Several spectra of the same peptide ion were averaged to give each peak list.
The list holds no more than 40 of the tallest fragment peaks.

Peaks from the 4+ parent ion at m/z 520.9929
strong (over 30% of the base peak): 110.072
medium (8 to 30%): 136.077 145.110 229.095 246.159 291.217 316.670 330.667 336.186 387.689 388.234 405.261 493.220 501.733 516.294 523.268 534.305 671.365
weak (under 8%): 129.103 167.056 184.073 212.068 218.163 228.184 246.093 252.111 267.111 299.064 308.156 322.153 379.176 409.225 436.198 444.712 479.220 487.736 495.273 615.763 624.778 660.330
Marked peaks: Imm-H 110.072; Imm-Y 136.077; intact tag 145.110; a1 218.163; int(NN) 229.095; int(NM) 246.093; b1 246.159; int(NH) 252.111; int(HE) 267.111; y1 291.217; b4-NH3^2 322.153; b4^2 330.667; y4^2 336.186; b5-NH3^2 379.176; b5^2 387.689; y2-NH3 388.234; y2 405.261; b2 409.225; b6-NH3^2 436.198; b6^2 444.712; b7-NH3^2 493.220; a3 495.273; b7^2 501.733; y3-H2O 516.294; b3 523.268; y3 534.305; b9-NH3^2 615.763; b4 660.330; y4 671.365
First choice: (+144.10)-TYNHNNNMNYHENK(+144.10) (confidence 99%)
Modified residues: an iTRAQ 4-plex tag on the N-terminus and an iTRAQ 4-plex tag on K14 | Calculated mass: 2079.9425 Da | Share of listed intensity explained: 88% | Order taken from the database: M8-Y10

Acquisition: The biological source of the sample is Plasmodium falciparum. Fragmentation = HCD.